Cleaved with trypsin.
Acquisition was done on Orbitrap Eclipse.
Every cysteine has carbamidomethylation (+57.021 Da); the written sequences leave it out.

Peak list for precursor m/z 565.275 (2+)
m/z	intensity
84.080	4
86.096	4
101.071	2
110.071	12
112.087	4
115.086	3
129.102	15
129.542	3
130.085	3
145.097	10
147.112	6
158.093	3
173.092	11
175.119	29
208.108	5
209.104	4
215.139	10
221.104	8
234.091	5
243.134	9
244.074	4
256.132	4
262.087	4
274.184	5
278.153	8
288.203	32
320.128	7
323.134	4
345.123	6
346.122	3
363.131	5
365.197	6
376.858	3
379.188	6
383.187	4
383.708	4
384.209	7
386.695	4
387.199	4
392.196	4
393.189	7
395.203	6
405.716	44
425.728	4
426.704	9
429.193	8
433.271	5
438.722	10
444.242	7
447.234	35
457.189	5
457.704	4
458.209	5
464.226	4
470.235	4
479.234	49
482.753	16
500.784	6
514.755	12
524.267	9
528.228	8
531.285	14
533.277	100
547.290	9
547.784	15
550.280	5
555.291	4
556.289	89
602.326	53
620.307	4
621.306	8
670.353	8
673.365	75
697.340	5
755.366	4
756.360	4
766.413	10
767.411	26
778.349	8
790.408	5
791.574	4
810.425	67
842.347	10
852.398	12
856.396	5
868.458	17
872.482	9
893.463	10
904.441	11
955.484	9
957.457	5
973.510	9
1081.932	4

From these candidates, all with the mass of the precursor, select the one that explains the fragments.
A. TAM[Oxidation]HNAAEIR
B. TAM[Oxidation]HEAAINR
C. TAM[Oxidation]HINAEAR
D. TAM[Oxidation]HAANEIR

D = TAM[Oxidation]HAANEIR. The number of matched b and y ions is 12 for A, 10 for B, 10 for C and 15 for D.

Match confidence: 0.99
Annotation:
175.119	y1
288.203	y2
531.285	y4
602.326	y5
673.365	y6
810.425	y7
405.716	y7++
957.457	y8
479.234	y8++
514.755	y9++
173.092	b2
320.128	b3
457.189	b4
528.228	b5
842.347	b8
158.093	y1-NH3
893.463	y8-CH4SO
447.234	y8-CH4SO++
482.753	y9-CH4SO++
256.132	b3-CH4SO
393.189	b4-CH4SO
464.226	b5-CH4SO
778.349	b8-CH4SO
145.097	a2
429.193	a4
533.277	prec-CH4SO++
86.096	imm(L/I)
110.071	imm(H)
112.087	imm(R-NH3)